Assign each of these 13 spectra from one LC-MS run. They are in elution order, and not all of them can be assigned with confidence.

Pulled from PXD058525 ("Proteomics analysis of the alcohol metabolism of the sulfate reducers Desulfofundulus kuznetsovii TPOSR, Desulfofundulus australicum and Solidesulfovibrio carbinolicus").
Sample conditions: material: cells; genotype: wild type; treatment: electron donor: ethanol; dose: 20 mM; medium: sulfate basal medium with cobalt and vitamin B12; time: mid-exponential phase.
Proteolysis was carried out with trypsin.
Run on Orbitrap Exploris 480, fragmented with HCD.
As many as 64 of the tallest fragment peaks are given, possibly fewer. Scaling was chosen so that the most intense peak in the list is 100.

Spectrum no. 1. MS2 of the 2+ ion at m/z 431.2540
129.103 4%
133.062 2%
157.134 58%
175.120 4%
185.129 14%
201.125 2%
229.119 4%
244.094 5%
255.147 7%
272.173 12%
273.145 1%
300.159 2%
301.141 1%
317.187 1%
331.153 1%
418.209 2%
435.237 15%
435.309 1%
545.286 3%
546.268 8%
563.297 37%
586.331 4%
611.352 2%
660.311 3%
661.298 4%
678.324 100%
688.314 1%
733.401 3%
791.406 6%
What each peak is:
  175.120 y1
  586.331 y6
  733.401 y7
Possible peptides:
1) KFSIGPGR: 70%
Precursor neutral mass: 860.493 Da
Looks chimeric with: ALDQYPR, charge 2, m/z 431.73; its peaks: b2 185.129, y2 272.173, y3 435.237, y4 563.297, y5 678.324, y6 791.406

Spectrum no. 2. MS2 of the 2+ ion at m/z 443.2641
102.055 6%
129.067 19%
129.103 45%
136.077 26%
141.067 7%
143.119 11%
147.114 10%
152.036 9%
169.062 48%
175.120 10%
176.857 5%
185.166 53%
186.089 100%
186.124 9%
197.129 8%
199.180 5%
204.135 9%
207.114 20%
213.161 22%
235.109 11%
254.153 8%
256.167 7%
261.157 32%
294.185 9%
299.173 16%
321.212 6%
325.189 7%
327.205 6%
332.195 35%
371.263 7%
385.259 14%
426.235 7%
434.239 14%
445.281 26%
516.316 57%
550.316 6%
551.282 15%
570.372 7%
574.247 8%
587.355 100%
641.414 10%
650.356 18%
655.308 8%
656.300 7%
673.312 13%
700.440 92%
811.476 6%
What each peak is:
  129.067 int. AG
  129.103 y1-H2O
  147.114 y1
  169.062 b2-NH3
  186.089 b2
  186.124 y2-H2O
  204.135 y2
  256.167 int. LAA
  261.157 y3
  294.185 y7 2+
  299.173 b3
  327.205 int. AALA
  332.195 y4
  445.281 y5
  516.316 y6
  587.355 y7
  700.440 y8
  811.476 y9-NH3
Possible peptides:
1) GQLAALAGGK: 99%
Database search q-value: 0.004 | Precursor neutral mass: 884.514 Da

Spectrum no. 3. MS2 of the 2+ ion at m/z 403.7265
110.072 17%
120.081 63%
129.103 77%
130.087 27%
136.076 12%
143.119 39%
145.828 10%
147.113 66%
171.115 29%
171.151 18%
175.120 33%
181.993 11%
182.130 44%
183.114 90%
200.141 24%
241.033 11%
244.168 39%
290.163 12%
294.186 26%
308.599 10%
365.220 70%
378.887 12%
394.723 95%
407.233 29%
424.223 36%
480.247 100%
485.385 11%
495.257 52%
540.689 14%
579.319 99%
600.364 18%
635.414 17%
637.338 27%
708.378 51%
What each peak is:
  120.081 imm(F)
  129.103 y1-H2O
  130.087 y1-NH3
  147.113 y1
  200.141 a2
  290.163 y5 2+
  294.186 y2
  365.220 y3
  394.723 p-H2O 2+
  424.223 b4-H2O
  480.247 y4
  495.257 b5-H2O
  579.319 y5
Possible peptides:
1) QVVDAFK: 90%
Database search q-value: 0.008 | Precursor neutral mass: 805.438 Da

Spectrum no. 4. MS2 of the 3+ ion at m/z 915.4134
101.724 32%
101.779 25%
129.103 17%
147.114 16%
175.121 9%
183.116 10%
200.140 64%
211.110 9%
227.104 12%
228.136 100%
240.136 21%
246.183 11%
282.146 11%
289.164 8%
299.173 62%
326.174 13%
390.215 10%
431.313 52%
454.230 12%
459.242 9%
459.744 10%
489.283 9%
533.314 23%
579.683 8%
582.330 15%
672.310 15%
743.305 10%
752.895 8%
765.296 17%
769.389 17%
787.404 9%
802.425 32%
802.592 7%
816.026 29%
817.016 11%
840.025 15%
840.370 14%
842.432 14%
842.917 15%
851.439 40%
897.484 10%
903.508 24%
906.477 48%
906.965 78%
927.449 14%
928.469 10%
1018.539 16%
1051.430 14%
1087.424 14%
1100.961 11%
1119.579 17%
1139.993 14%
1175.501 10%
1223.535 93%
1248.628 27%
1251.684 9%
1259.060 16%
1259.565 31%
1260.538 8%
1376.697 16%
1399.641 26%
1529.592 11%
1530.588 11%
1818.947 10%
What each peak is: -
Possible peptides: no confident match
Precursor neutral mass: 2743.218 Da

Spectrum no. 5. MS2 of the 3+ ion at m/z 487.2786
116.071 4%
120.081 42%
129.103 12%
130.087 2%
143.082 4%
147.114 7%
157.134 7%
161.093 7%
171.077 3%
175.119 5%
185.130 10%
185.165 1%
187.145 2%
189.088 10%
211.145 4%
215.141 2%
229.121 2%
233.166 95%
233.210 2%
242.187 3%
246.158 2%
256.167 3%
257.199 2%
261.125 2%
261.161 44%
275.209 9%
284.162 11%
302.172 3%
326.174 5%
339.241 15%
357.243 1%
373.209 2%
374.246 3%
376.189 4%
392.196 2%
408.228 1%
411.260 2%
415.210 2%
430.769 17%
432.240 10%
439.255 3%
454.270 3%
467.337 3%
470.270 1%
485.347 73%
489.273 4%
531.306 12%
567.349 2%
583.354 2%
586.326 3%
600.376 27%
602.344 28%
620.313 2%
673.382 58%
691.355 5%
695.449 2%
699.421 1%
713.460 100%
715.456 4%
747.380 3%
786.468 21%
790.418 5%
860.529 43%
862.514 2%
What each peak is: -
Possible peptides: unassigned
Precursor neutral mass: 1458.814 Da
Several fragments fit a peptide of similar m/z: STIAAVWAR, charge 2, m/z 487.78; its peaks: y1 175.119, b2 189.088, y2 246.158, b3 302.172, b4 373.209, y4 531.306, y5 602.344, y6 673.382, y7 786.468

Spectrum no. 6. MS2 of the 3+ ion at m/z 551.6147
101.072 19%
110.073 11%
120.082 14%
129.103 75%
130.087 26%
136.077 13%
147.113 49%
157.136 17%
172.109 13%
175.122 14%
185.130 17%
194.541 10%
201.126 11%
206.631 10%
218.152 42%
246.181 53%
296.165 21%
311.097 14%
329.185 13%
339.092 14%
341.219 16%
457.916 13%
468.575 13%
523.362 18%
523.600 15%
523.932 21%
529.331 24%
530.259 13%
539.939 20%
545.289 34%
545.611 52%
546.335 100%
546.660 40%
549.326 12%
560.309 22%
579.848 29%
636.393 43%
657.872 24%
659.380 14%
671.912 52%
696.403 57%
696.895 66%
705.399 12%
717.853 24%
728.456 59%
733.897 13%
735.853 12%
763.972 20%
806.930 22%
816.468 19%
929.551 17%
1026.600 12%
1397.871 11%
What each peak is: -
Possible peptides: not identified
Precursor neutral mass: 1651.822 Da

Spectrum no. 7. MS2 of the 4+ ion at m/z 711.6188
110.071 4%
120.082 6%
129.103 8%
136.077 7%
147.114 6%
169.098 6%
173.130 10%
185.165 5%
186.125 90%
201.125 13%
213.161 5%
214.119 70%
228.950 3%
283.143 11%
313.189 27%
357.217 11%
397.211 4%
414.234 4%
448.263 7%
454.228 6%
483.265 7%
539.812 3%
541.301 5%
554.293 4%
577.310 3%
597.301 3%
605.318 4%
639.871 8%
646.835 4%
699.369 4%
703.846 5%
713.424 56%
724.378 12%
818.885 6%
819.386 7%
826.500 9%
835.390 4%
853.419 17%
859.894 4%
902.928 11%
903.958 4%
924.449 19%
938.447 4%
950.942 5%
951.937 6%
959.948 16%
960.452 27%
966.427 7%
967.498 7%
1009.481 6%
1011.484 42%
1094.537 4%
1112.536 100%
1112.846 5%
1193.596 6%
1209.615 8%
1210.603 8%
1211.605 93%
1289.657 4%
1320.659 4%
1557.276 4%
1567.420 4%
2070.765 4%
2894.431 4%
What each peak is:
  110.071 imm(H)
  129.103 y1-H2O
  136.077 imm(Y)
  147.114 y1
  173.130 a2
  201.125 b2
  357.217 y6 2+
  713.424 y6
  818.885 b15 2+
  819.386 b15 2+ M+1
  826.500 y7
  902.928 b17 2+
  950.942 b18-H2O 2+
  959.948 b18 2+
  960.452 b18 2+ M+1
  1009.481 b19 2+
Possible peptides:
1) VTSSGMMEKYHNLGTPANVLPLNELK: 90%
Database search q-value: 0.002 | Precursor neutral mass: 2842.446 Da

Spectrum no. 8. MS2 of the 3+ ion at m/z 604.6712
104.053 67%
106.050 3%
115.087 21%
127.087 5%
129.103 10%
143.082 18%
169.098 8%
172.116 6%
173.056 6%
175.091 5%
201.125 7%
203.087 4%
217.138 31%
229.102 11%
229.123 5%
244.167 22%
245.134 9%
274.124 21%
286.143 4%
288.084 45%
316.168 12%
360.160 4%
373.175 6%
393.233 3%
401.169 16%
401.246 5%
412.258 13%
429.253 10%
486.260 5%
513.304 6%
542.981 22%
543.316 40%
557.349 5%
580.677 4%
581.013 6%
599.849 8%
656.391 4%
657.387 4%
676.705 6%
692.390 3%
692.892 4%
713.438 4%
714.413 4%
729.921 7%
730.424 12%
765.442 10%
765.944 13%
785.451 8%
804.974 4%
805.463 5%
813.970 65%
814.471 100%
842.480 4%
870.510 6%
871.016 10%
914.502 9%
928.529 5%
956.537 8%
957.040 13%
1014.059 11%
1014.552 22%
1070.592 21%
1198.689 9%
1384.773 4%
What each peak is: -
Possible peptides: unassigned
Precursor neutral mass: 1810.992 Da

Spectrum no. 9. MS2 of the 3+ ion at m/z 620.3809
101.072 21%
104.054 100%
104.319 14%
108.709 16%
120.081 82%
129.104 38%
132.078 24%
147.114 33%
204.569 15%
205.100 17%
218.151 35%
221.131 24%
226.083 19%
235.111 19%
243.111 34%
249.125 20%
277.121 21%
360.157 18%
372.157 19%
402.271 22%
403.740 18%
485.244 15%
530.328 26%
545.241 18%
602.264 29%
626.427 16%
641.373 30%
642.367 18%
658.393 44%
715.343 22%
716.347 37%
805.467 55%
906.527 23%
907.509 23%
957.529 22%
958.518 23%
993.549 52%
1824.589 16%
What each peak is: -
Possible peptides: none found
Precursor neutral mass: 1858.121 Da

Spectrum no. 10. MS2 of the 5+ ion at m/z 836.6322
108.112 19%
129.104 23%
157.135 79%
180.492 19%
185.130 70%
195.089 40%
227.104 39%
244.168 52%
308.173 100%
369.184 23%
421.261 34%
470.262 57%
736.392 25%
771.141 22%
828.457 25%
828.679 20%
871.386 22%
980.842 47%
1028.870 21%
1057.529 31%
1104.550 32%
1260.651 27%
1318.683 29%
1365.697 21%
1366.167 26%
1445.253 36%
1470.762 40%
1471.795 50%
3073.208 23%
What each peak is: -
Possible peptides: no reliable match
Precursor neutral mass: 4178.125 Da

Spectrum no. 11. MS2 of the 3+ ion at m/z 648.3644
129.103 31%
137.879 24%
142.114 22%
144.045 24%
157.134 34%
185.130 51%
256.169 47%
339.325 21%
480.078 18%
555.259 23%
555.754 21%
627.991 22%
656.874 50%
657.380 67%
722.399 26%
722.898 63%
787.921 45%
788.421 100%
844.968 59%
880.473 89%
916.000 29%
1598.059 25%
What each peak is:
  157.134 a2
  185.130 b2
  256.169 b3
  656.874 y11 2+
  657.380 y11 2+ M+1
  722.399 y12 2+
  787.921 y13 2+
Possible peptides:
1) LAALMMPVDERLLAMLR: 90%
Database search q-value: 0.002 | Precursor neutral mass: 1942.071 Da

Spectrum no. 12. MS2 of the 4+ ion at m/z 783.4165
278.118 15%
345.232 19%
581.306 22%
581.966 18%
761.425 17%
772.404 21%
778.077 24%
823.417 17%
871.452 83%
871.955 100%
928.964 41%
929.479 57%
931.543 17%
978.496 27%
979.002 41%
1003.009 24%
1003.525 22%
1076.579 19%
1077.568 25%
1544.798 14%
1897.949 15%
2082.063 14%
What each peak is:
  581.306 y15 3+
  761.425 b7
  772.404 y13 2+
  871.452 y15 2+
  871.955 y15 2+ M+1
  928.964 y16 2+
  978.496 y17 2+
  979.002 y17 2+ M+1
  1076.579 b10
  2082.063 b19-H2O
Possible peptides:
1) YGLNLSLISDVVDPTFSFMTVDKDGKIR: 60%
Precursor neutral mass: 3129.637 Da

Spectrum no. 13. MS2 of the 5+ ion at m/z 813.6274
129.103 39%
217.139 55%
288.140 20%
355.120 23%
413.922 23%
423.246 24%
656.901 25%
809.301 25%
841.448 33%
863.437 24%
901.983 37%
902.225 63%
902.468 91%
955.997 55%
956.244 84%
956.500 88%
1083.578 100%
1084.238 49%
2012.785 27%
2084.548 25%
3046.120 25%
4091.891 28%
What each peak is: -
Possible peptides: not identified
Precursor neutral mass: 4063.101 Da